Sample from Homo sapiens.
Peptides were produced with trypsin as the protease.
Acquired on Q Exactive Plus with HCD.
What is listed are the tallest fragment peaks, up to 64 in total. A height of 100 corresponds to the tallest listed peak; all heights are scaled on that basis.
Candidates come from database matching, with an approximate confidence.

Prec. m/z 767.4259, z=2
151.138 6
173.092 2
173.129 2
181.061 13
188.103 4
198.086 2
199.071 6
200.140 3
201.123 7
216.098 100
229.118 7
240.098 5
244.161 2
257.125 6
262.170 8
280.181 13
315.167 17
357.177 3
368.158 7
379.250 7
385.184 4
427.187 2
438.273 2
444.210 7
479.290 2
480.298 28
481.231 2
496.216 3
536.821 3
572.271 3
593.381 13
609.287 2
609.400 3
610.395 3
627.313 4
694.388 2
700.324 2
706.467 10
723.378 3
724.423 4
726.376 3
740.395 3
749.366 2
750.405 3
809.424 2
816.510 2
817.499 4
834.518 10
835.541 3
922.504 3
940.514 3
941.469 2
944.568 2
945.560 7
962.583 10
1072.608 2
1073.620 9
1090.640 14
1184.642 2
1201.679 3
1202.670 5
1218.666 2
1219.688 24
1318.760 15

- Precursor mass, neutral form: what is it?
  1532.837 Da. Working: subtract the proton mass 1.00728 from the m/z, then multiply by 2.

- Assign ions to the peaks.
  216.098 → b2
480.298 → y4
1219.688 → y10
315.167 → b3
1318.760 → y11
1090.640 → y9
280.181 → y2
593.381 → y5
962.583 → y8
834.518 → y7
706.467 → y6
1073.620 → y9-NH3
262.170 → y2-H2O
379.250 → y3
201.123 → TV internal
945.560 → y8-NH3
229.118 → VE internal
444.210 → b4
199.071 → b2-NH3
257.125 → QQ internal
151.138 → y1
817.499 → y7-NH3
385.184 → QQQ internal
188.103 → a2
357.177 → QVE internal
1201.679 → y10-H2O
536.821 → y9-H2O²⁺
572.271 → b5
816.510 → y7-H2O
198.086 → b2-H2O
941.469 → b8
944.568 → y8-H2O
427.187 → b4-NH3
173.129 → TV-CO internal
700.324 → b6

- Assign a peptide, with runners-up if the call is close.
  1) SQVEQQQLITVEK(+4) (99%)

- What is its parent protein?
  ATPase family AAA domain-containing protein 2 (ATAD2, Q6PL18), residues 1302 to 1314.

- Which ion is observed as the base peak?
  m/z 216.098 is due to b2, that is, the first 2 residues (SQ), charge 1+.

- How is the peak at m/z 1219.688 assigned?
  The ion y10 accounts for m/z 1219.688: the last 10 residues (EQQQLITVEK), charge 1+.

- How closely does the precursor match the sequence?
  With a calculated m/z of 767.4247, the error comes to +1.6 ppm.